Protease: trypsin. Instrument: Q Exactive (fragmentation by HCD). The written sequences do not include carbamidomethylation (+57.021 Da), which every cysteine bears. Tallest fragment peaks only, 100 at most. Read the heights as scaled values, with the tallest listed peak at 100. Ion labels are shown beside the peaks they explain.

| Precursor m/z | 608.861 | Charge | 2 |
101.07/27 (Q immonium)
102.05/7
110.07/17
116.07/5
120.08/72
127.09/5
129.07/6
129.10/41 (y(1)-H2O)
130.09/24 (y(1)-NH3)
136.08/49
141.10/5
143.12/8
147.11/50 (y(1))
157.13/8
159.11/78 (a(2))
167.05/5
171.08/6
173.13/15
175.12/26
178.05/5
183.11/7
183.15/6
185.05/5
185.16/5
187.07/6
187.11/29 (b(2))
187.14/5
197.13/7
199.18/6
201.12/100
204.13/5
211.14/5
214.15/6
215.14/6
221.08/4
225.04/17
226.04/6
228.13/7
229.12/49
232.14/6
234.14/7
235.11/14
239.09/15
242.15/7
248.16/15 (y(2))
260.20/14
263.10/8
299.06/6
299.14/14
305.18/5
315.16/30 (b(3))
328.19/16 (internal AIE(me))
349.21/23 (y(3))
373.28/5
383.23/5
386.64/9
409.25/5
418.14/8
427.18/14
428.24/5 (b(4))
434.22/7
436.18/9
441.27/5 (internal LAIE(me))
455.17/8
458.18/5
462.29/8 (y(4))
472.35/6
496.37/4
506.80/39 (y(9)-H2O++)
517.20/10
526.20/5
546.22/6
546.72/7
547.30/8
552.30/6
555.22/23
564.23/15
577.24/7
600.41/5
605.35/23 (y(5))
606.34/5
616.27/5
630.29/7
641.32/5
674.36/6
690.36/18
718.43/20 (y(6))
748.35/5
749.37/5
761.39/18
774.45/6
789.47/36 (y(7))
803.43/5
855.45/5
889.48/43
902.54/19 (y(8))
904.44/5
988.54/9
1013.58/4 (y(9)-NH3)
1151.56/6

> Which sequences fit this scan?
SVQLAIE(me)ITTK
ID confidence: probable

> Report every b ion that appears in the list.
b2, b3 and b4.

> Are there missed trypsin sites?
None.

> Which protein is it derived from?
Major vault protein alpha (mvpA, P34118, Dictyostelium discoideum), residues 631 to 641; number of other genes with the same peptide: 1.

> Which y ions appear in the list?
y1, y2, y3, y4, y5, y6, y7 and y8.